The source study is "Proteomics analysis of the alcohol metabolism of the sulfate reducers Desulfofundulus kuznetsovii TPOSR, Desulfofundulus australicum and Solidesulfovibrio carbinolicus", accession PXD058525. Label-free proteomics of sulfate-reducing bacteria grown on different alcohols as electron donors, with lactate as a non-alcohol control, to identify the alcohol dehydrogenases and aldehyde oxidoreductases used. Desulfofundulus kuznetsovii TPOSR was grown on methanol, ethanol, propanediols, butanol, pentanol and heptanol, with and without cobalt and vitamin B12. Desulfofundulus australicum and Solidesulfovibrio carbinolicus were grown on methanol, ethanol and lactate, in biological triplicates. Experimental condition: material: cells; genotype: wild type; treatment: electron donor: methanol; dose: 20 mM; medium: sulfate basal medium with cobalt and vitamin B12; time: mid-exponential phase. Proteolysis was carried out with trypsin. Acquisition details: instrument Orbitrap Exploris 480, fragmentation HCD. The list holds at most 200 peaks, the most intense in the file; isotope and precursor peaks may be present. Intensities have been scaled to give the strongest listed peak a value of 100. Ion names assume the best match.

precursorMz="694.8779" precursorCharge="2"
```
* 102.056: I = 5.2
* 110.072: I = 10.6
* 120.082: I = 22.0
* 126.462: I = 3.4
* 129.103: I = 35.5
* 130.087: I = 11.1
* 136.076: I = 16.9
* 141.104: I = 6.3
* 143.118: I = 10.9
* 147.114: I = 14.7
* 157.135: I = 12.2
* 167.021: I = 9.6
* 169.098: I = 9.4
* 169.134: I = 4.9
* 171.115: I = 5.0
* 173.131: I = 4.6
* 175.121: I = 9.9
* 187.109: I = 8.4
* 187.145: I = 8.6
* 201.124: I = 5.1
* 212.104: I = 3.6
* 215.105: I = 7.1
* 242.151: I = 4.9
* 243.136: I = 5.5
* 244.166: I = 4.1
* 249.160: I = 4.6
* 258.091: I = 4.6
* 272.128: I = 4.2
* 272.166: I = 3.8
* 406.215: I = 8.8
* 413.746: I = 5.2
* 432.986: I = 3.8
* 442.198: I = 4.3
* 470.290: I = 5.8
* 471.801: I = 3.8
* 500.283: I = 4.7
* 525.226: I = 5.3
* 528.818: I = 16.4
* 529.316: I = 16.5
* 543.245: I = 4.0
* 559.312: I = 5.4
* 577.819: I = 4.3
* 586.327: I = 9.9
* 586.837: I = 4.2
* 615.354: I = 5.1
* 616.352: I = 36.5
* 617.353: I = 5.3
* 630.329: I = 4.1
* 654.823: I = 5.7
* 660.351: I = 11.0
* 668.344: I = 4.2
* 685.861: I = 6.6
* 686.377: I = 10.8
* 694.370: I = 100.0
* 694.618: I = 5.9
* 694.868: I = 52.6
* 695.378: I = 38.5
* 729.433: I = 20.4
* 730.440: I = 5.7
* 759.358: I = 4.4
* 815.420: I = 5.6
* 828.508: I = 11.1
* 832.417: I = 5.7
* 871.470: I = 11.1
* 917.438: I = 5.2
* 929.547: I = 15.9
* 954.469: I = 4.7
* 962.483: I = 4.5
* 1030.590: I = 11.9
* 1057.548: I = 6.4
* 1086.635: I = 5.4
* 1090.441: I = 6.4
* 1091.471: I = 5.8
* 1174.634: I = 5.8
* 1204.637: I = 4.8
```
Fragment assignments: 147.114 is y1 | 406.215 is y3 | 616.352 is y5 | 729.433 is y6 | 828.508 is y7 | 929.547 is y8 | 1030.590 is y9 | 559.312 is y10++ | 1174.634 is y11 | 215.105 is b2 | 272.128 is b3 | 129.103 is y1-H2O | 130.087 is y1-NH3 | 442.198 is b5-H2O | 543.245 is b6-H2O | 187.109 is a2 | 685.861 is p-H2O++ | 686.377 is p-NH3++ | 617.353 is y5 M+1 | 730.440 is y6 M+1
Putative IDs:
#1 VDGSTTVLPIMQK (prob. 99%)
Intensity explained: 30%
Cleavages seen: 9 of 12
Protein: Phosphate-binding protein (C3Y92_03205, A0A4P6HGM9)
Precursor neutral mass: 1387.741 Da
Residues the ladder does not order: V1-D2, P9-I10, M11-Q12